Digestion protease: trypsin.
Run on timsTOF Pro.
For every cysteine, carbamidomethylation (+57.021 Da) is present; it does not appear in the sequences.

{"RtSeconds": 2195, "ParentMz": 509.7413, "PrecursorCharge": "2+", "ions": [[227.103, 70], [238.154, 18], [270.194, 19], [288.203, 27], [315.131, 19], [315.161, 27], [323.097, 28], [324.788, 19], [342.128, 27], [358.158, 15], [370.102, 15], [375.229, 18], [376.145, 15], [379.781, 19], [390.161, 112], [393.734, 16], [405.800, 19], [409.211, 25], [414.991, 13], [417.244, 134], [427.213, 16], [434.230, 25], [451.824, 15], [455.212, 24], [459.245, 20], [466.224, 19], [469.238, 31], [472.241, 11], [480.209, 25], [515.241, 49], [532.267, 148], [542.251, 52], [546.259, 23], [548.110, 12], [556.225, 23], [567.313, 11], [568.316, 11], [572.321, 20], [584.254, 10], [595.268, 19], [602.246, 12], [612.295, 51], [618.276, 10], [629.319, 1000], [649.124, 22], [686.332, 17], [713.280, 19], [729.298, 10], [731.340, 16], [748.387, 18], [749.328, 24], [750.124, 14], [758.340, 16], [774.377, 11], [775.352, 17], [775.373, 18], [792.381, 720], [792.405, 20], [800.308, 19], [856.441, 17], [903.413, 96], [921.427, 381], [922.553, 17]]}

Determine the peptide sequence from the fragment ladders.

The precursor at m/z 509.7413 with charge 2+ has a neutral mass of 1017.468 Da.

y-ion series, C-terminus onward, starting at 19.018 (water plus a proton):
y2 288.203: +269.185 = maybe L/I + R; order not shown
y3 417.244: +129.041 = E
y4 532.267: +115.023 = D
y5 629.319: +97.052 = P
y6 792.381: +163.062 = Y
y7 921.427: +129.046 = E
From the last y ion to the whole peptide (MH+): 97.05 = P

b-ion ladder, read starting at the N-terminus, from a single proton (1.007):
b2 227.103: +226.096 = maybe E + P; order not shown
b3 390.161: +163.058 = Y
b5 602.246: +212.085 = maybe D + P; order not shown
The gap from the last b ion to the whole peptide (MH+, less water) is 398.22, which corresponds to a gap of unknown composition

Sequence with mass gaps: PEYPDE[gap 269.185].

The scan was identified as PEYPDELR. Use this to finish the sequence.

269.185 Da is LR, whose residues add up to 269.185.
Calculated mass 1017.477 Da; observed 1017.468 Da.

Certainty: very high
Peaks accounted for: 629.319 y5; 792.381 y6; 921.427 y7; 532.267 y4; 417.244 y3; 390.161 b3; 903.413 y7-H2O; 227.103 b2; 612.295 y5-NH3; 515.241 y4-NH3; 315.161 y5++; 288.203 y2; 342.128 internal-PDE; 455.212 internal-PDEL; 713.280 b6-H2O; 775.352 y6-NH3; 358.158 internal-DEL; 376.145 internal-YPD; 602.246 b5; 774.377 y6-H2O